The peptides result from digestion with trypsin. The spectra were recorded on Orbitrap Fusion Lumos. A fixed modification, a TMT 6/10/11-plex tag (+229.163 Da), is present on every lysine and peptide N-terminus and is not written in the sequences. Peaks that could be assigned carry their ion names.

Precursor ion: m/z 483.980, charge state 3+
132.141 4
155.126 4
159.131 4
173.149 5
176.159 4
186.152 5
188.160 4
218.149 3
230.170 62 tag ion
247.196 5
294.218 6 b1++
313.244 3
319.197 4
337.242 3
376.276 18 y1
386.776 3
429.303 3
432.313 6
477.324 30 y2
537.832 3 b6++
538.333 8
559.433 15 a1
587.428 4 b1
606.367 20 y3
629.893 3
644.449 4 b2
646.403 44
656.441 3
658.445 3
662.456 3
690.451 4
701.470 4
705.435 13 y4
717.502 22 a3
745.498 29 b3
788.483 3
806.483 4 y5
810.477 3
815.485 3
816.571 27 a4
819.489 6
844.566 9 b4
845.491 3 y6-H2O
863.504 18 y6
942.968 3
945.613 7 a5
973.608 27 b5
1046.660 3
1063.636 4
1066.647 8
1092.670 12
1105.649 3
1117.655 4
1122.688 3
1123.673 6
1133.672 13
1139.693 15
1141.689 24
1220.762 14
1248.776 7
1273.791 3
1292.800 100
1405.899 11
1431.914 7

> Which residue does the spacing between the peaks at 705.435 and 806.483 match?
A residue mass of 101.048, that of threonine (T), matches the observed gap of 101.048.

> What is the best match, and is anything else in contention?
KGTVETK (99%)

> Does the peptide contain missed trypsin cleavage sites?
Missed sites: 1, after K1.

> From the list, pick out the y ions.
y1, y2, y3, y4, y5 and y6.

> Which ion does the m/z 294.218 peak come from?
At m/z 294.218: b1++, corresponding to the first residue (K), charge 2+.